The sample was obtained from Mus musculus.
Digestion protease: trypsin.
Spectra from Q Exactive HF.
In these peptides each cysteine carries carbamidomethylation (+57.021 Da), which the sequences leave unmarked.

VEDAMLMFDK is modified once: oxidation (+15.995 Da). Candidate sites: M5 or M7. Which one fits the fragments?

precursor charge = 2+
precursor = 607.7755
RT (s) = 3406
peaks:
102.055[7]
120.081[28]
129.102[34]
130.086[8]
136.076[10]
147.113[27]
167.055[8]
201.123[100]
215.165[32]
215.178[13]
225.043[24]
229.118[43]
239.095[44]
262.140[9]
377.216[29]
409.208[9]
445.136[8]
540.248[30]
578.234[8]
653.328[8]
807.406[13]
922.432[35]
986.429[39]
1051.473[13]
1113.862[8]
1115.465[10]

The answer is M5, corresponding to VEDAM(ox)LMFDK. The ions y(4) at 540.248 and y(5) at 653.328 fit M5 and not M7.

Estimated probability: 99%
Peak labels: {"147.11": "y(1)", "262.14": "y(2)", "409.21": "y(3)", "540.25": "y(4)", "653.33": "y(5)", "986.43": "y(8)", "1115.47": "y(9)", "229.12": "b(2)", "129.10": "y(1)-H2O", "130.09": "y(1)-NH3", "807.41": "y(7)-CH4SO", "922.43": "y(8)-CH4SO", "1051.47": "y(9)-CH4SO", "201.12": "a(2)", "102.06": "imm. E", "120.08": "imm. F"}